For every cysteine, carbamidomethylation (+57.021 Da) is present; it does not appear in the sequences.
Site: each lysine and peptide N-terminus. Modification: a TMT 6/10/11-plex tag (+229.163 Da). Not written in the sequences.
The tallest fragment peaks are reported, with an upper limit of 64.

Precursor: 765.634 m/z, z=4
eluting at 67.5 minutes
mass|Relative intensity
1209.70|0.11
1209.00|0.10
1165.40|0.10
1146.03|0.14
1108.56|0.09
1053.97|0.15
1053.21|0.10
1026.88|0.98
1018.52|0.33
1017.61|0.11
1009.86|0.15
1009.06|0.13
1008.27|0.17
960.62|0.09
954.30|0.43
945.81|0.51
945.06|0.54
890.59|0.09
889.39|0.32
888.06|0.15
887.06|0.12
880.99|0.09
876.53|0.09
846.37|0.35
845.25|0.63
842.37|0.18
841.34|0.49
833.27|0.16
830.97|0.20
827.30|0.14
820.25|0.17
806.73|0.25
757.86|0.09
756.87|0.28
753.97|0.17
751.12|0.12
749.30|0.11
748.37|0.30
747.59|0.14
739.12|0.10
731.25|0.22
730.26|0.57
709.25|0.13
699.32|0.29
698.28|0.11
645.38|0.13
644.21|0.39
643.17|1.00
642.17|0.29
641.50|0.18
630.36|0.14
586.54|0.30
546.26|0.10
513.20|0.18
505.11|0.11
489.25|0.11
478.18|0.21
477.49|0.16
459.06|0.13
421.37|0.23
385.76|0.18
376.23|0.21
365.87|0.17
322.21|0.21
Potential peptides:
* VEQIAAIAQELNELDYYDSPSVNAR, carrying a sodium ion in place of a proton (+21.982 Da) at an undetermined site, probable
Measured neutral mass: 3058.507 Da
Matched peaks:
y6(2+): 322.21
y4: 459.06
y5: 546.26
y6: 643.17
y6 13C: 644.21
b4: 699.32
y7: 730.26
y7 13C: 731.25
y8-H2O: 827.30
b13(2+): 830.97
b6: 841.34
b6 13C: 842.37
y8: 845.25
y8 13C: 846.37
y15(2+): 889.39
b15(2+): 945.06
y16(2+) or b7: 954.30
y9: 1008.27
b16(2+): 1026.88
b18(2+): 1165.40
b19(2+): 1209.00

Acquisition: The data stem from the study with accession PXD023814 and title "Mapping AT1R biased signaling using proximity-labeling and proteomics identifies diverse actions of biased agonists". Sample: Homo sapiens. Sample conditions: material: cells (streptavidin-enriched proximity-labeled proteins); genotype: doxycycline-inducible AT1R-APEX overexpression; extract: biotin-streptavidin enrichment; method: TMT multiplexed labeling, Orbitrap. Proteolytic enzyme: trypsin. Method used for fragmentation: CID. Low-resolution MS/MS; allow 0.5 m/z on fragment masses.